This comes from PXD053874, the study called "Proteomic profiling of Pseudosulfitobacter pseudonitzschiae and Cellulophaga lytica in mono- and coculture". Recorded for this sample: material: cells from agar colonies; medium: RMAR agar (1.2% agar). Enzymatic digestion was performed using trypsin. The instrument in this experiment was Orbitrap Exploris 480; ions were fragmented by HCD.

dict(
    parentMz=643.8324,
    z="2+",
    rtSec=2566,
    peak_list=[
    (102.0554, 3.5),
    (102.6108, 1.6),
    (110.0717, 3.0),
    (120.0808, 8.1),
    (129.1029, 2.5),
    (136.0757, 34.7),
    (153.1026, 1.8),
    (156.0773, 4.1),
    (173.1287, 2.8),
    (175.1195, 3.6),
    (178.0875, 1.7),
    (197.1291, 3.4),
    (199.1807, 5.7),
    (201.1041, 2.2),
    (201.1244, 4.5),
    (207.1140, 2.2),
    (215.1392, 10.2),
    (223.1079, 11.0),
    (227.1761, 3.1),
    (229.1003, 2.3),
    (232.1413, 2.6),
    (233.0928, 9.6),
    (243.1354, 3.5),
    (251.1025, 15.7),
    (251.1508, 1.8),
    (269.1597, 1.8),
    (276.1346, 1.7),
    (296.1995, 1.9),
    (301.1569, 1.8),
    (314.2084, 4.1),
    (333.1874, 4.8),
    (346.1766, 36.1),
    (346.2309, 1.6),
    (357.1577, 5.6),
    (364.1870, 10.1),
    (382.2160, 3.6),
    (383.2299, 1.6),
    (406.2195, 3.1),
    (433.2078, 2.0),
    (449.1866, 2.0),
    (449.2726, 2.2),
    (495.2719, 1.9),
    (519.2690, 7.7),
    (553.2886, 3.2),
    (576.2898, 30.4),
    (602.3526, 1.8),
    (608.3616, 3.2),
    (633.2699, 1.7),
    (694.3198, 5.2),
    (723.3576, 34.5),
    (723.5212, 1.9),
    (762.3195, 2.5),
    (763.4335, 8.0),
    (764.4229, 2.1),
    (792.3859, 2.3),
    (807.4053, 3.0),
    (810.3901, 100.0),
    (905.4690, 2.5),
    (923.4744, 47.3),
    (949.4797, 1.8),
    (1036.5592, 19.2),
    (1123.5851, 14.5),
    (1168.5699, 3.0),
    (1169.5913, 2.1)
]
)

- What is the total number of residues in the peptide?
  The peptide has 11 residues.

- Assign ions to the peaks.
  175.12	y1 +R
232.14	y2 +G
333.19	y3 +T
519.27	y4 +W
576.29	y5 +G
723.36	y6 +F
810.39	y7 +S
923.47	y8 +L
1036.56	y9 +L
1123.59	y10 +S
251.10	b2 +YS
364.19	b3 +L
792.39	y7-18
905.47	y8-18
553.29	y10-18^2+
233.09	b2-18
346.18	b3-18
223.11	a2
173.13	SL-28 internal
199.18	LL-28 internal
201.12	SL internal
227.18	LL internal
296.20	SLL-18 internal
314.21	SLL internal
120.08	imm(F)
136.08	imm(Y)

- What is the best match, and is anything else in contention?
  {"YSLLSFGWTGR": "confident"}